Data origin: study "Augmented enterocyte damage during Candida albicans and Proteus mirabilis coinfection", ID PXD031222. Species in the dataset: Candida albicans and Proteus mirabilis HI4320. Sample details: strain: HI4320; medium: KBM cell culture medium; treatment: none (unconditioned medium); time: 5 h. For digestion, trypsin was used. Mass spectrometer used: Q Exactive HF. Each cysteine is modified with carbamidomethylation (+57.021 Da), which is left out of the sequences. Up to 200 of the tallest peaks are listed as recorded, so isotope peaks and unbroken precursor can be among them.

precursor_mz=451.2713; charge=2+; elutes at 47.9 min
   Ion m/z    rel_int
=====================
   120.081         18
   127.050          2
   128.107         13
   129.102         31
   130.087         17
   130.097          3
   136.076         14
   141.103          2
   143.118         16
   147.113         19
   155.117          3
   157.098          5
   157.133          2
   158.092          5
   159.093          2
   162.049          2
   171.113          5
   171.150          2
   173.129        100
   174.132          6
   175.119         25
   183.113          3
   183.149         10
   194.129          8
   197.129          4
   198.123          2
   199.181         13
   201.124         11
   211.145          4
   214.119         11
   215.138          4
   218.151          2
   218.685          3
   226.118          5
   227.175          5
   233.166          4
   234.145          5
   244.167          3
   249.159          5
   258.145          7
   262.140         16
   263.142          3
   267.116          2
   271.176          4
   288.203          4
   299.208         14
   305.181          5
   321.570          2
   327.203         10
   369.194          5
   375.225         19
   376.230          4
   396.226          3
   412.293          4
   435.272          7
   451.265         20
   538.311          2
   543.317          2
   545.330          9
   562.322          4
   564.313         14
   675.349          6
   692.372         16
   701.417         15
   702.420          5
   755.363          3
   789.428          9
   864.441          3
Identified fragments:
y1-H2O: 129.102
y1-NH3: 130.087
y1: 147.113
a2: 173.129
a2 13C: 174.132
b2-H2O: 183.113
b2: 201.124
int(GVG): 214.119
b3: 258.145
y2: 262.140
y2 13C: 263.142
int(GVGI): 327.203
y3: 375.225
y3 13C: 376.230
b5-H2O: 396.226
y5: 545.330
y7: 701.417
y7 13C: 702.420
Sequence: TVGVGILDK 99%
Chemical formula: C40H72N10O13
Bond coverage: 6 of 8
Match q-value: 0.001
Organism: Proteus mirabilis
Precursor neutral mass: 900.528 Da
Apparently also in the isolation window: LPQEFIR/2 at m/z 451.76, with y1 175.119, b2 211.145, y2 288.203, y3 435.272, y4 564.313, y5 692.372, y6 789.428